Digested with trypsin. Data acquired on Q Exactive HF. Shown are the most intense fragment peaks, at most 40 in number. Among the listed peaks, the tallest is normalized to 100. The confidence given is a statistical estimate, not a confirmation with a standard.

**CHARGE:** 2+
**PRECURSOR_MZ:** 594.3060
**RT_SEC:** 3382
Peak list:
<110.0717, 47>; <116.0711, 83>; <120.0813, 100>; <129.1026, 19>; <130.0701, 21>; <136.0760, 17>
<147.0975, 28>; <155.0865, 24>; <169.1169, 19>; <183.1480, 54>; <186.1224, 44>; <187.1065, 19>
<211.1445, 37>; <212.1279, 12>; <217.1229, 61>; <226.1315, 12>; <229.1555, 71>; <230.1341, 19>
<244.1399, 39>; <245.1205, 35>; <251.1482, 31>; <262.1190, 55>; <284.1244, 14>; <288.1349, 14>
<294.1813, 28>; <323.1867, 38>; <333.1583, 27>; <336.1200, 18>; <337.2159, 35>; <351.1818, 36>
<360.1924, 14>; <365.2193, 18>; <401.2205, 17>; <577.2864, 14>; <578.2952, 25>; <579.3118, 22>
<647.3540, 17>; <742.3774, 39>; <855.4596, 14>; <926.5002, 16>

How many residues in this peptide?
The peptide is 10 residues long.

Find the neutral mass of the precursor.
Using (m/z − 1.00728) × 2, the mass is 1186.597 Da.

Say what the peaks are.
m/z 294.18: y2 +FK
m/z 579.31: y5 +GDI
m/z 742.38: y6 +Y
m/z 855.46: y7 +L
m/z 926.50: y8 +A
m/z 262.12: b2 +FN
m/z 333.16: b3 +A
m/z 129.10: y1-H2O
m/z 336.12: internal-YGD
m/z 120.08: imm F
m/z 136.08: imm Y

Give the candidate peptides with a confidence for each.
FNALYGDIFK - high